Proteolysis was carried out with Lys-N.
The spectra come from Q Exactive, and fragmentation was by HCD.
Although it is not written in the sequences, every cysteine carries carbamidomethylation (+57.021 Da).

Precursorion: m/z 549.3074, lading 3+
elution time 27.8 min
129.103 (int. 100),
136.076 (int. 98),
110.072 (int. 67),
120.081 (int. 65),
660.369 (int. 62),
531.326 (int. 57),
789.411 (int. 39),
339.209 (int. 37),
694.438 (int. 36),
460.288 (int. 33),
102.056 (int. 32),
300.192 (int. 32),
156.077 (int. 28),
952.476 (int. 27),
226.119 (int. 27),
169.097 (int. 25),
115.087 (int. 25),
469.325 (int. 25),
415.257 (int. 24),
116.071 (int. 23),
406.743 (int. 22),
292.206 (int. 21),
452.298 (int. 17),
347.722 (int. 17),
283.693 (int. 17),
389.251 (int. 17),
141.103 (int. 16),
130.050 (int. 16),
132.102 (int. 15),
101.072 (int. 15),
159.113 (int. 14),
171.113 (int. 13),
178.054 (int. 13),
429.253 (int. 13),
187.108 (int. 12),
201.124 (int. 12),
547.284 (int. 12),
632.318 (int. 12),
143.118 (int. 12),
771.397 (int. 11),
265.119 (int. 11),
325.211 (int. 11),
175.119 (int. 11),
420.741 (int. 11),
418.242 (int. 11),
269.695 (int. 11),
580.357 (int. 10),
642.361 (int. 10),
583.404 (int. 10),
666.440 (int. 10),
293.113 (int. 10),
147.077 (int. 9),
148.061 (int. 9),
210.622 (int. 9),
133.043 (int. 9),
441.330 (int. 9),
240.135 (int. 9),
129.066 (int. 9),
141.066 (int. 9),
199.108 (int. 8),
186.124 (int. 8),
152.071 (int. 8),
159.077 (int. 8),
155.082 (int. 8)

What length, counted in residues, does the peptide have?
Number of residues: 14.

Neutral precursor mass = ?
1644.900 Da, which is the difference m/z − 1.00728 multiplied by 3.

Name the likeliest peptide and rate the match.
1. KRLAPQYEEAATRL [99%]

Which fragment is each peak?
- imm Q, 101.072
- imm E, 102.056
- y(1), 132.102
- imm Y, 136.076
- y(3)-H2O++, 186.124
- b(5)++, 283.693
- b(6)-NH3++, 339.209
- b(6)++, 347.722
- y(3), 389.251
- b(7)-NH3++, 420.741
- b(7)++, 429.253
- a(4), 441.330
- b(4)-NH3, 452.298
- y(4), 460.288
- b(4), 469.325
- y(5), 531.326
- y(6)-H2O, 642.361
- y(6), 660.369
- a(6), 666.440
- b(6), 694.438
- y(7)-H2O, 771.397
- y(7), 789.411
- y(8), 952.476

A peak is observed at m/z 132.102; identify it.
m/z 132.102 is y(1): the last residue (L), charge 1+.